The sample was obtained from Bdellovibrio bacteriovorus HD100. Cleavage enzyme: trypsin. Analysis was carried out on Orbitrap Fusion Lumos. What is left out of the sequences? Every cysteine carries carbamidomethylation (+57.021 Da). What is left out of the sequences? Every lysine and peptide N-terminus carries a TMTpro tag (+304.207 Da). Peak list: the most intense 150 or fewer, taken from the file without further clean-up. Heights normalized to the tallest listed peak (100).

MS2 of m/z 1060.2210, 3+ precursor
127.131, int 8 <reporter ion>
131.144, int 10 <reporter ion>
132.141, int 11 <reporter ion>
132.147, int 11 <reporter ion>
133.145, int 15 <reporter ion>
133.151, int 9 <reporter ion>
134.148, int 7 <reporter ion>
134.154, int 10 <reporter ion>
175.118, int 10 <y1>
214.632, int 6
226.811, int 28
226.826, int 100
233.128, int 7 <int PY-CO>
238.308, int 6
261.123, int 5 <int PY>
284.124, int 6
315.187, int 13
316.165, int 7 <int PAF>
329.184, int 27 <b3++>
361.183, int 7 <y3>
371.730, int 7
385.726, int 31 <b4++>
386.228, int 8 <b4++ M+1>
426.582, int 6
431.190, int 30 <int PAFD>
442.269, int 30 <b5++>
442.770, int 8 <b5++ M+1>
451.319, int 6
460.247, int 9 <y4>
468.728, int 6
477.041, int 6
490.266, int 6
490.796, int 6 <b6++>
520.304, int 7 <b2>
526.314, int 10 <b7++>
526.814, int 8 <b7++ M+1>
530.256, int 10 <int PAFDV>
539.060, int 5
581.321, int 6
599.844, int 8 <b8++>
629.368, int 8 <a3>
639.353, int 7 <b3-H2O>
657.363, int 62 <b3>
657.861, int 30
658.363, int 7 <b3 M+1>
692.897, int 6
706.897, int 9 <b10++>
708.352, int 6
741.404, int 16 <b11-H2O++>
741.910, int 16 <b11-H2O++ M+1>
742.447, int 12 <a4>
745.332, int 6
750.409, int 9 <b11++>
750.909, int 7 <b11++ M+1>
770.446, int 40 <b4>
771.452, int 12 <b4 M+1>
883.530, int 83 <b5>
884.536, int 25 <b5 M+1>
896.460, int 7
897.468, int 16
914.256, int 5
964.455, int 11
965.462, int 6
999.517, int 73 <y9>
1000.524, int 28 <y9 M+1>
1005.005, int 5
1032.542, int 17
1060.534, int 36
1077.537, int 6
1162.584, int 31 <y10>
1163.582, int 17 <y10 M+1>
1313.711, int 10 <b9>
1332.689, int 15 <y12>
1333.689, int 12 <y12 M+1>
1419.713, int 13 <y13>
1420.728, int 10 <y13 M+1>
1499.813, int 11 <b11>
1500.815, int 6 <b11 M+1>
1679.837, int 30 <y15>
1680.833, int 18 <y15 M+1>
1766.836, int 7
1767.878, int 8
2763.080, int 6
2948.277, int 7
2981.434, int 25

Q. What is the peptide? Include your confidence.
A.
* QSHILPAFDVSPYSGLYPNTQVVADR: 0.99

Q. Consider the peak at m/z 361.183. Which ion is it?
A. You are looking at y3 at m/z 361.183, which corresponds to the last 3 residues (ADR), charge 1+.

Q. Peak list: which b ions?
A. b2, b3, b4, b5, b6, b7, b8, b9, b10 and b11.

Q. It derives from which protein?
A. Transcription-repair-coupling factor (mfd, Q6MGN1), residues 78 to 103.